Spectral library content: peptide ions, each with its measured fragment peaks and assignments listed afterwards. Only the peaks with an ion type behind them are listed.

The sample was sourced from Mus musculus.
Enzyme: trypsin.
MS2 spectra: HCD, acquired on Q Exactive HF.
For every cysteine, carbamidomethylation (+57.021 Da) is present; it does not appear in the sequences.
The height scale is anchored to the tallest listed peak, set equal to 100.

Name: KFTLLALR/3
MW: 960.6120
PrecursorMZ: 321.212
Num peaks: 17
112.087 7 immonium R-NH3
120.081 11 immonium F
157.134 34 internal LA-CO
158.093 23 y1-NH3
175.119 92 y1
185.129 25 internal LA
248.176 9 a2
258.160 11 b2-H2O
259.144 13 b2-NH3
271.177 18 y2-NH3
276.171 17 b2
288.203 39 y2
359.240 100 y3
377.220 7 b3
462.308 12 a4
472.325 23 y4
490.304 26 b4
ID confidence: 99%

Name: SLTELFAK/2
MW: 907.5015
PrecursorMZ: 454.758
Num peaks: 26
120.081 30 immonium F
129.103 19 y1-H2O
130.087 10 y1-NH3
147.113 15 y1
173.129 100 a2
183.113 2 b2-H2O
197.129 2 internal LT-H2O
200.140 5 y2-H2O
201.124 13 b2
203.103 7 internal TE-CO
213.087 3 internal TE-H2O
215.139 4 internal LT
218.150 16 y2
231.098 24 internal TE
233.165 3 internal LF-CO
243.134 3 internal EL
261.160 4 internal LF
284.161 2 b3-H2O
326.171 3 internal LTE-H2O
344.182 14 internal LTE
365.219 14 y3
413.204 2 b4-H2O
478.303 11 y4
491.251 2 internal TELF
607.346 5 y5
708.394 13 y6
ID confidence: 99%

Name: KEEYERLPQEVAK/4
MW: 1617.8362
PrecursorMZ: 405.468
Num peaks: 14
129.103 100 y1-H2O
130.087 49 y1-NH3
136.076 34 immonium Y
147.113 56 y1
201.124 18 y2-NH3
218.150 24 y2
240.134 10 b2-H2O
258.145 10 b2
317.219 23 y3
387.187 8 b3
418.201 12 b6 2+
428.251 7 y4-H2O
446.261 6 y4
557.292 6 y5-NH3
ID confidence: 99%